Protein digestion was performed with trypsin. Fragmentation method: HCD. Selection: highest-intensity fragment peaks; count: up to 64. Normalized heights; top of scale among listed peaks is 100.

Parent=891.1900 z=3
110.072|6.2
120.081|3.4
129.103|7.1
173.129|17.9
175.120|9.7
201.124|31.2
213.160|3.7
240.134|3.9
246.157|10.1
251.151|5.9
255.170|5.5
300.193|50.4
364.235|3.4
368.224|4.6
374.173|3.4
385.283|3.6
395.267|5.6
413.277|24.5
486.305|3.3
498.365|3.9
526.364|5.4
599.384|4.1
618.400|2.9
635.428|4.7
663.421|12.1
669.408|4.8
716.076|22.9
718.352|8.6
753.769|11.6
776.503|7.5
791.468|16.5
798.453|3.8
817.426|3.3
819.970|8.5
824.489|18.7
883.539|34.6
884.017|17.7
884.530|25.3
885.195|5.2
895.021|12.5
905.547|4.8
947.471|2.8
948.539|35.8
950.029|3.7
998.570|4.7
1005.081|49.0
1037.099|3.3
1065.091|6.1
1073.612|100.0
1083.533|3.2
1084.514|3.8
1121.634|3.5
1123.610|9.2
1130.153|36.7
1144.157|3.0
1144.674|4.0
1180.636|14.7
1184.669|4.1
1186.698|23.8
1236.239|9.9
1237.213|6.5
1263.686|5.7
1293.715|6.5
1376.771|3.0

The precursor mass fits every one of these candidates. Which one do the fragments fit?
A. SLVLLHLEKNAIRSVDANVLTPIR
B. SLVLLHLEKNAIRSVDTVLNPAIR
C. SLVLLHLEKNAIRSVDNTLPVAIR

A, which is SLVLLHLEKNAIRSVDANVLTPIR. Tally of matched b and y ions: 24 for A, 20 for B and 20 for C.

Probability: 90%
Labelled peaks:
175.12  y1+
486.31  y4+
599.38  y5+
883.54  y8+
998.57  y9+
1184.67  y11+
819.97  y15++
884.02  y16++
948.54  y17++
1005.08  y18++
1073.61  y19++
1130.15  y20++
1186.70  y21++
791.47  y21+++
1236.24  y22++
824.49  y22+++
201.12  b2+
300.19  b3+
413.28  b4+
526.36  b5+
663.42  b6+
776.50  b7+
905.55  b8+
895.02  b16++
1037.10  b19++
1144.16  b21++
1065.09  y19-NH3++
1121.63  y20-NH3++
395.27  b4-H2O+
173.13  a2+
385.28  a4+
498.37  a5+
635.43  a6+
885.20  precursor-H2O+++
213.16  LV internal
251.15  LH internal
364.24  LLH internal
110.07  immonium H